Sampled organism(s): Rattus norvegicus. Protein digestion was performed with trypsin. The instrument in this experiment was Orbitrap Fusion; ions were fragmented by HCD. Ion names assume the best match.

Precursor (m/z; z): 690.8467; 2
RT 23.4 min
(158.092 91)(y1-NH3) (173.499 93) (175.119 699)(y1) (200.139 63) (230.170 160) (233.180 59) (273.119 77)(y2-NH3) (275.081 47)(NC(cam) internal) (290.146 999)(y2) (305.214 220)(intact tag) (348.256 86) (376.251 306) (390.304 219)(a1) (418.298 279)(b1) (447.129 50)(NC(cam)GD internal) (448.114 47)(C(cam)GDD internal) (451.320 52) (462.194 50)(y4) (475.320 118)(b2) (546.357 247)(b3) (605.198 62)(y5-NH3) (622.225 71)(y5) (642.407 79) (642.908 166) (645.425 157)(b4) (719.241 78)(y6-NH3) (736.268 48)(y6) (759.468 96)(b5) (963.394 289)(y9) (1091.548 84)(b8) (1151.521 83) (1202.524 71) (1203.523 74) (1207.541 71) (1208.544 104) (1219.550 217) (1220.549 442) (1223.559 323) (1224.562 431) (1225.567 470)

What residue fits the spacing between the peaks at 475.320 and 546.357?
The gap comes to 71.037. The residue that fits is alanine (A), residue mass 71.037.

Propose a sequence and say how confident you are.
- (tmtpro)-IGAVNC(cam)GDDR | secure, 99%

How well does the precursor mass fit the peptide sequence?
Referenced to the computed m/z of 690.8467, the error is 0.0 ppm.

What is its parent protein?
DnaJ homolog subfamily C member 10 (Dnajc10, Q498R3), residues 181 to 190.

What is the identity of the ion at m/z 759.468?
m/z 759.468 is labelled b5, which refers to the first 5 residues (IGAVN), charge 1+.

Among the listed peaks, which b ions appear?
b1, b2, b3, b4, b5 and b8.